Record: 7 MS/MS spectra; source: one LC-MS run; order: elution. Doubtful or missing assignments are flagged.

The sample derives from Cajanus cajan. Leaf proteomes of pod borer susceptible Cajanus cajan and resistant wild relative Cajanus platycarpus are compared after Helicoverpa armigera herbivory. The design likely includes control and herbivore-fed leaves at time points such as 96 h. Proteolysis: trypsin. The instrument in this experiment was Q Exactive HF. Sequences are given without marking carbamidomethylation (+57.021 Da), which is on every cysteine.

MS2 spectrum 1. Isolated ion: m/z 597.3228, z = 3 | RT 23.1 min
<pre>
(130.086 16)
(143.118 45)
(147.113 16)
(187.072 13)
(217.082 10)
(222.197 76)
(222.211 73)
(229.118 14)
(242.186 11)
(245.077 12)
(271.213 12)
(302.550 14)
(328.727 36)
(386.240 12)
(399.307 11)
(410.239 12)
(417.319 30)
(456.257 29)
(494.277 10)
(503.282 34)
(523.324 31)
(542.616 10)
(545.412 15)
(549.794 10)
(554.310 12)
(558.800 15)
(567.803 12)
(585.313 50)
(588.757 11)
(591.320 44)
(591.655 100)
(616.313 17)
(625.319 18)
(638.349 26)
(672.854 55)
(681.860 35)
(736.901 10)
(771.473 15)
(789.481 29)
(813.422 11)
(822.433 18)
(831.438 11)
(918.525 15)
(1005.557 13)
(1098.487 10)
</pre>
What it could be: no peptide assigned
Neutral mass: 1788.947 Da

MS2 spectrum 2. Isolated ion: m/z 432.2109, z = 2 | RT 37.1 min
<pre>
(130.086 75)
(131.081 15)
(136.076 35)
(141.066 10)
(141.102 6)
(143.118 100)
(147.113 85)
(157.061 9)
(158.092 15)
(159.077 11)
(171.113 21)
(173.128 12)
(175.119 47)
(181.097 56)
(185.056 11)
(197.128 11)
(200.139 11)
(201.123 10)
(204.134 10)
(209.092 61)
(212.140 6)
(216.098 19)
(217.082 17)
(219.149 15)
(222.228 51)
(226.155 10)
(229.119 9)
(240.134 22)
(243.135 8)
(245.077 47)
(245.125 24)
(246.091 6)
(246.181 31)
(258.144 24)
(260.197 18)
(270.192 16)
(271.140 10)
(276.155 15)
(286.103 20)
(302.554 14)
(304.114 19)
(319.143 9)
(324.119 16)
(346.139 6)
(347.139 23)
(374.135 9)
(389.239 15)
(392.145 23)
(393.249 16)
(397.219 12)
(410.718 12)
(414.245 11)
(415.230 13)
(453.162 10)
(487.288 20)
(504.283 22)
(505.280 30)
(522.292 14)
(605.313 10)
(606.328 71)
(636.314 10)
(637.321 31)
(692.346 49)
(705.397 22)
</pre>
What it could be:
#1 EPDEFVK: 0.90
Protein's organism: Cajanus cajan | Neutral mass: 862.407 Da | Residues the ladder does not order: E1-P2
Peak identities:
130.09  y1-NH3
147.11  y1
209.09  b2-H2O
246.18  y2
324.12  b3-H2O
374.14  DEF-H2O internal
392.15  DEF internal
393.25  y3
453.16  b4-H2O
504.28  y4-H2O
522.29  y4
637.32  y5

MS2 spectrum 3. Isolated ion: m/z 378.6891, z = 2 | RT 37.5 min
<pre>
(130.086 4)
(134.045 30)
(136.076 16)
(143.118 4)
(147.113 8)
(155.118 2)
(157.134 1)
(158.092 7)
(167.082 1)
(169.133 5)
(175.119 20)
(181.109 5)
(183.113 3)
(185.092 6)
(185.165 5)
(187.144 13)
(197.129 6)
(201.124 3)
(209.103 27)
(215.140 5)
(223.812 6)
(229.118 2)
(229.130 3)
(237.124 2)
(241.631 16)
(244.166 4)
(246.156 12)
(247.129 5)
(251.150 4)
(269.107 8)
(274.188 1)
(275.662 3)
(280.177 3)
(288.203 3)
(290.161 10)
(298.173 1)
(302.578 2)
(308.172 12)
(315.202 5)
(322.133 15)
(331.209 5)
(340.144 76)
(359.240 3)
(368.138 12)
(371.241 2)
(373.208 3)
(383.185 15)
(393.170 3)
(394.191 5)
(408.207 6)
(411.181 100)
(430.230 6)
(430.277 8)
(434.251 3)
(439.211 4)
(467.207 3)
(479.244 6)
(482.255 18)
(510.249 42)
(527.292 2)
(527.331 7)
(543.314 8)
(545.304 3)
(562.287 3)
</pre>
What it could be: none found
Neutral mass: 755.364 Da

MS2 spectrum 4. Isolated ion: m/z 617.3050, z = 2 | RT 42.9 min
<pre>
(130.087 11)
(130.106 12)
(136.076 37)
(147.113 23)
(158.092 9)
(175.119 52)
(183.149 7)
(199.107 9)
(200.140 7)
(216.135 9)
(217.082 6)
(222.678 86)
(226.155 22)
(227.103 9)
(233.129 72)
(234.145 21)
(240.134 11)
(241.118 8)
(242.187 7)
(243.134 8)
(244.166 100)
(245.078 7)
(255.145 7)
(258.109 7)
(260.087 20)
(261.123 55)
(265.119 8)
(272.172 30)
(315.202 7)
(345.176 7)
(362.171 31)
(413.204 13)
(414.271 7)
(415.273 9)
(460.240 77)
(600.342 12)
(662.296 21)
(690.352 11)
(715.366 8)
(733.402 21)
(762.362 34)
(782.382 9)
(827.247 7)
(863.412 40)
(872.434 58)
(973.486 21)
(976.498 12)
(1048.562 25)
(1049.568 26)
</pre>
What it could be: no reliable match
Neutral mass: 1232.595 Da

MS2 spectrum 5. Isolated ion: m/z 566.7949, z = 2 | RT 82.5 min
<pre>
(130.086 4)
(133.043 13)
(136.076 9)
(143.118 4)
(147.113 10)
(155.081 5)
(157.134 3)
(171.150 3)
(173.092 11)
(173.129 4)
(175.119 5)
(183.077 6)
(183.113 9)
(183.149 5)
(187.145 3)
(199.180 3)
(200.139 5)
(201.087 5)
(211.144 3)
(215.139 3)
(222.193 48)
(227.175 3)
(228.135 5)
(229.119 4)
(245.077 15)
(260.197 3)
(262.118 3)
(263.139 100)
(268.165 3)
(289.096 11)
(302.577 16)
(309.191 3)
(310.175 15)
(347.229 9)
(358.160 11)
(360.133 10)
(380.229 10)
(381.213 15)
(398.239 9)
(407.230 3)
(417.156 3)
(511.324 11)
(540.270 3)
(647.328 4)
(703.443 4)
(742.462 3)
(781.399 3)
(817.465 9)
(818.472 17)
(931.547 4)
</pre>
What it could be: unidentified
Neutral mass: 1131.575 Da

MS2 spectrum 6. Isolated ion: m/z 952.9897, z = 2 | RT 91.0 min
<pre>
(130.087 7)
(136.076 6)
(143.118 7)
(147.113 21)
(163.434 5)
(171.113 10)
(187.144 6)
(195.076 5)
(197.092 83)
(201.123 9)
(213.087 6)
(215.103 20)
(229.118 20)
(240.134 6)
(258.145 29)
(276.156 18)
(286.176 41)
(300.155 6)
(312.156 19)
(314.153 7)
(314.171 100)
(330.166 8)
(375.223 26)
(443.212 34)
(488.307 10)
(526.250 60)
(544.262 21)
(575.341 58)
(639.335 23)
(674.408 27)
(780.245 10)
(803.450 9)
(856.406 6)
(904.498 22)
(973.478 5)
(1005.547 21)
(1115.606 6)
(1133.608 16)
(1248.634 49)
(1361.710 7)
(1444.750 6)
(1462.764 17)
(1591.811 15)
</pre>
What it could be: no peptide assigned
Neutral mass: 1903.965 Da

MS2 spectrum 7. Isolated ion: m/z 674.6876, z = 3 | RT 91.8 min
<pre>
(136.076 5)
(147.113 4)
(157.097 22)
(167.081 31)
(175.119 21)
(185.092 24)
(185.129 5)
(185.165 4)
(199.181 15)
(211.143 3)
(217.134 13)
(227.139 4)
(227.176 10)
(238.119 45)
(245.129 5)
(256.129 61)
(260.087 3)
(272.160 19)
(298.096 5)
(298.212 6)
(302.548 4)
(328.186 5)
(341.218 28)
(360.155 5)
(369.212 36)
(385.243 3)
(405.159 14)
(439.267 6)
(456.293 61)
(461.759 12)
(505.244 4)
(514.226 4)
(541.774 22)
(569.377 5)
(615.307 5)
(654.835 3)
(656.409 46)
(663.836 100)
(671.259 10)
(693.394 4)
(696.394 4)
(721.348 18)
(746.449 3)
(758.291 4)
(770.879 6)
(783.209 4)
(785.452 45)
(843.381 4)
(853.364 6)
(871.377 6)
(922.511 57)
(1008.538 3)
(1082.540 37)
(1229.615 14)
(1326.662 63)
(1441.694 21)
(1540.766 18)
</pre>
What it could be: no confident match
Neutral mass: 2021.041 Da